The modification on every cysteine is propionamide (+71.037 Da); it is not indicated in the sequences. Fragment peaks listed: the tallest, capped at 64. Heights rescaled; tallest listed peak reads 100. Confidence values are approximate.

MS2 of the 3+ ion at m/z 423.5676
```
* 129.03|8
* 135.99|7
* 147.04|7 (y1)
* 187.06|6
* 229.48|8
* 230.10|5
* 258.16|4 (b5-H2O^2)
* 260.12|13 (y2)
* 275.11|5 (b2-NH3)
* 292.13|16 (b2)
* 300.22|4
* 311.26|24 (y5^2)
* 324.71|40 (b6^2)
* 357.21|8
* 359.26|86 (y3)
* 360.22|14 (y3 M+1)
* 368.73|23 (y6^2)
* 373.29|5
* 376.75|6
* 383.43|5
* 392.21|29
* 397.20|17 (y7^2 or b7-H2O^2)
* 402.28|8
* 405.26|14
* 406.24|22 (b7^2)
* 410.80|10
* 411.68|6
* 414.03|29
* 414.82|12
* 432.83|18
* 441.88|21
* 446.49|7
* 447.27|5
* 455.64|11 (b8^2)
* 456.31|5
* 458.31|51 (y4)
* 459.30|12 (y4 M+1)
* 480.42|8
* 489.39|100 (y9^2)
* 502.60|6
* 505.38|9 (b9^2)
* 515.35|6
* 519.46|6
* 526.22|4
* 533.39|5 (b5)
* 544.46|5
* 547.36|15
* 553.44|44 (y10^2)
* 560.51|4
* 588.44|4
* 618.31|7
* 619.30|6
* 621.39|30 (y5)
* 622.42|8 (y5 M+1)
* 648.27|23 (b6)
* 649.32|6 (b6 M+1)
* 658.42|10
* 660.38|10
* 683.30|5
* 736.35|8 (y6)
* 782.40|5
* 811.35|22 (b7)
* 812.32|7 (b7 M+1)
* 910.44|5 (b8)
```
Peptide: YKPSGDYVVIK, probability 99%
Formula: C60H93N13O17
Calculated monoisotopic mass: 1267.6812 Da
Share of listed intensity explained: 66%
Backbone bonds with an ion: 8 of 10
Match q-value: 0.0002

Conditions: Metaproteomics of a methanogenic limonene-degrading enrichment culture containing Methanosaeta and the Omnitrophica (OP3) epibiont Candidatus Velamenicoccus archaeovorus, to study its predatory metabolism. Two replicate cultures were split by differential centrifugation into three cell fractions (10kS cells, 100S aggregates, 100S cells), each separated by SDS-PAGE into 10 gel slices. Experimental condition: run type: fraction series; organism: Methanosaeta and Candidatus Velamenicoccus archaeovorus (enrichment culture); material: cells; medium: methanogenic medium with limonene as carbon source; extract: 10 000 S pellet (10kS cells); fraction: gel slice 02. Protease used: trypsin. Fragmentation was carried out by CID, with LTQ Orbitrap Velos as the instrument. Fragment masses are of low resolution, good to about 0.5 m/z.